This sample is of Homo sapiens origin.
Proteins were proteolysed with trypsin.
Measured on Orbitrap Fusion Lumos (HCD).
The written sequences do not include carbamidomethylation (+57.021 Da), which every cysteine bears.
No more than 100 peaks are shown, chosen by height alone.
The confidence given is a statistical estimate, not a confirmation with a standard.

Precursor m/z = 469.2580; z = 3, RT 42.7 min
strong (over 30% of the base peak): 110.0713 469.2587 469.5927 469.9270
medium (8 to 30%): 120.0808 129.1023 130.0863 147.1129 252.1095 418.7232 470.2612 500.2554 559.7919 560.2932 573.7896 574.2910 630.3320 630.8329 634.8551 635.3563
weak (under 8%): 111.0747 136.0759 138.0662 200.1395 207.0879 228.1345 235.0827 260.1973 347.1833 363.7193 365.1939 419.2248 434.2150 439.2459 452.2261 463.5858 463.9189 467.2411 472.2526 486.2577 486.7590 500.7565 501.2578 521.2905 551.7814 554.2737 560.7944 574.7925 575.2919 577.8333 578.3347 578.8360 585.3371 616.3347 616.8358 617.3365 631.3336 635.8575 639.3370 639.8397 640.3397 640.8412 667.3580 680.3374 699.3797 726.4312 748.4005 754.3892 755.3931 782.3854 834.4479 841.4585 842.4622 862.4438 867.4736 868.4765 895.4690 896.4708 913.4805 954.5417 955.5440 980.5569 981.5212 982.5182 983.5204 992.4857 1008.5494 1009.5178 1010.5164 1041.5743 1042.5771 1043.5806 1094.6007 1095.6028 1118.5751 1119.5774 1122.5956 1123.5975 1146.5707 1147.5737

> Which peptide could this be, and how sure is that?
HNLSLN(deam)RYFIK
Match confidence: 99%

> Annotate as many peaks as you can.
y1 147.1129, y2 260.1973, y5 726.4312, y5++ 363.7193, y6 841.4585, y7 954.5417, y8 1041.5743, y8++ 521.2905, y9++ 577.8333, y10++ 634.8551, b2 252.1095, b3 365.1939, b4 452.2261, b6 680.3374, b7++ 418.7232, b8++ 500.2554, b9 1146.5707, b9++ 573.7896, b10++ 630.3320, y1-H2O 129.1023, y1-NH3 130.0863, b2-NH3 235.0827, b3-H2O 347.1833, b4-H2O 434.2150, a9 1118.5751, prec-NH3+++ 463.5858, prec+++ 469.2587, internal NL-CO 200.1395, internal NL 228.1345, internal RYF 467.2411, internal SLN(deam)R 472.2526, H immonium 110.0713, F immonium 120.0808, Y immonium 136.0759, H immonium iso1 111.0747, b7++ iso1 419.2248, prec-NH3+++ iso1 463.9189, prec+++ iso1 469.5927, prec+++ iso2 469.9270, prec+++ iso3 470.2612, b8++ iso1 500.7565, b8++ iso2 501.2578, b9++ iso1 574.2910, b9++ iso2 574.7925, b9++ iso3 575.2919, y9++ iso1 578.3347, y9++ iso2 578.8360, b10++ iso1 630.8329, b10++ iso2 631.3336, y10++ iso1 635.3563, y10++ iso2 635.8575, y6 iso1 842.4622, y7 iso1 955.5440, y8 iso1 1042.5771, y8 iso2 1043.5806, a9 iso1 1119.5774, b9 iso1 1147.5737

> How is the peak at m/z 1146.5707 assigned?
Peak m/z 1146.5707 -> b9: the first 9 residues (HNLSLNRYF), charge 1+.

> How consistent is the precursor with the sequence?
Calculated m/z: 469.2577; error: +0.6 ppm.

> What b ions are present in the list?
b2, b3, b4, b6, b7, b8, b9 and b10.